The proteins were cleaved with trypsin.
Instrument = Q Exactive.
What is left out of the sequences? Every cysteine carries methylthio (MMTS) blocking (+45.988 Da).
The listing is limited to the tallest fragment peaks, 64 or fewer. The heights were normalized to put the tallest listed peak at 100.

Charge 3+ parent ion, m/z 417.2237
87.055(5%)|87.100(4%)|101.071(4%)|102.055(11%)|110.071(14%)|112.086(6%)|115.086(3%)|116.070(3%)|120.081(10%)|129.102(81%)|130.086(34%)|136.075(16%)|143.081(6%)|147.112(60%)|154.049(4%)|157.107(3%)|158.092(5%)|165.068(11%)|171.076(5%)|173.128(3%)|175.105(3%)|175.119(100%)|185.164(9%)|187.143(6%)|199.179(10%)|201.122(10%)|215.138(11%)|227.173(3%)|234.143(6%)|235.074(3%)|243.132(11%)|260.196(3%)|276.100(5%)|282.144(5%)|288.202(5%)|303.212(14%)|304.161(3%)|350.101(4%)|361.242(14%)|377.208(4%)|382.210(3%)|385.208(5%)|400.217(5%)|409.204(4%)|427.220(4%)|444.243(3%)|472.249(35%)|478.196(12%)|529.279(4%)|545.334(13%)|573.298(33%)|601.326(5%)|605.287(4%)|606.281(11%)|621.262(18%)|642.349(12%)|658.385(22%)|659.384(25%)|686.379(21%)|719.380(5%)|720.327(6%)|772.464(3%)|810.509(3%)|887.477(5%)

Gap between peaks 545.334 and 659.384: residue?
Taking the difference yields 114.050, in agreement with asparagine (N), residue mass 114.043.

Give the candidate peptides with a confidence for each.
KSM(ox)DINELKR
Certainty: 99%

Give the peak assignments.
{"175.119": "y1", "303.212": "y2", "545.334": "y4", "659.384": "y5", "772.464": "y6", "887.477": "y7", "444.243": "y7²⁺", "478.196": "b4", "157.107": "y1-H2O", "158.092": "y1-NH3", "642.349": "y5-NH3", "529.279": "b9-H2O²⁺", "350.101": "internal SM(ox)D", "87.055": "immonium N", "102.055": "immonium E", "112.086": "immonium R-NH3"}